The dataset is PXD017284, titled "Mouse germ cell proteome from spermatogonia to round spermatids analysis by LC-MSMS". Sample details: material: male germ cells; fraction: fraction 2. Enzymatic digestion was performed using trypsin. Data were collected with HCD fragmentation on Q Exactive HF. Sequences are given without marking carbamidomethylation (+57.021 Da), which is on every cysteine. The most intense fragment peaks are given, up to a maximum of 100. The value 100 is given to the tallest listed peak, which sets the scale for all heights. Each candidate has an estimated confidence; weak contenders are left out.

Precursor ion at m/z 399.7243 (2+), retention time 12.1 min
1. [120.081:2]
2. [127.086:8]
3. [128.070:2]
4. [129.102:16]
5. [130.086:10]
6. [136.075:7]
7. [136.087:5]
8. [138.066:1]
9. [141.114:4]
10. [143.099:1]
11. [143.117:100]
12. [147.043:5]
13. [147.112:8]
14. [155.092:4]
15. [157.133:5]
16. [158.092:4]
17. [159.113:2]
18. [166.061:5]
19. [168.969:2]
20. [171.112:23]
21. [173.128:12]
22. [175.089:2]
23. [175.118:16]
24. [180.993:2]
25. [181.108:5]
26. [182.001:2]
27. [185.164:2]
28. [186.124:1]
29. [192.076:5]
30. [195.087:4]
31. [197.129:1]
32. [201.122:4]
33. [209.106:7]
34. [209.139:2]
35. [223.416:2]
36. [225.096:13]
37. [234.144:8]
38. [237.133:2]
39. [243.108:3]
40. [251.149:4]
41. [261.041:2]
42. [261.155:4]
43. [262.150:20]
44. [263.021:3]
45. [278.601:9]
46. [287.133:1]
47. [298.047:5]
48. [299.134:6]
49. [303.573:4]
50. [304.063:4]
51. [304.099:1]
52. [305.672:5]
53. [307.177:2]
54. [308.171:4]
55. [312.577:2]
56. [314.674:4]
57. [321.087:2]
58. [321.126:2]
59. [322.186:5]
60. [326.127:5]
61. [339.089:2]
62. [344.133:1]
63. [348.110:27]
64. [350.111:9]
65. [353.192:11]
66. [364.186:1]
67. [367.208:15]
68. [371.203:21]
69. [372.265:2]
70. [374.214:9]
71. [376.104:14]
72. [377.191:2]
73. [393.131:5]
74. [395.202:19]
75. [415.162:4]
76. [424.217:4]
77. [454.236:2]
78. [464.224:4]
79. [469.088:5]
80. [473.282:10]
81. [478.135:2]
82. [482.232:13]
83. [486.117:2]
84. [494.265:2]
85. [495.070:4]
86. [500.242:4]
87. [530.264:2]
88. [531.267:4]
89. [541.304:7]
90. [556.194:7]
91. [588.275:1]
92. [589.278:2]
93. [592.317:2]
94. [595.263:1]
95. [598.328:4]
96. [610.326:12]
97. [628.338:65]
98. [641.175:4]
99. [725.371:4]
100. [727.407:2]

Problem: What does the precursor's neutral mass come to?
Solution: 797.434 Da. Working: subtract the proton mass 1.00728 from the m/z, then multiply by 2.

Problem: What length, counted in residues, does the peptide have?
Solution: Number of residues: 8.

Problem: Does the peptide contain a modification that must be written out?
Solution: No modifications to list.

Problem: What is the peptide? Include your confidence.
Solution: AVSGLHSK (almost certain)

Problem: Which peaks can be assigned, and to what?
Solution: 129.102 y1-H2O+, 130.086 y1-NH3+, 143.117 a2+, 147.112 y1+, 171.112 b2+, 225.096 HS internal, 234.144 y2+, 251.149 LH internal, 262.150 y5-H2O++, 308.171 GLH internal, 314.674 y6++, 353.192 y3-H2O+, 371.203 y3+, 395.202 SGLH internal, 541.304 y5+, 610.326 y6-H2O+, 628.338 y6+, 727.407 y7+

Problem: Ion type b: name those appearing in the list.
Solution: b2.

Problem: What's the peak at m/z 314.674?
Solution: m/z: 314.674 | Ion: y6++ | Description: the last 6 residues (SGLHSK), charge 2+

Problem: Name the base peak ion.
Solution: What appears at m/z 143.117 is a2+, namely the first 2 residues (AV), charge 1+, minus CO.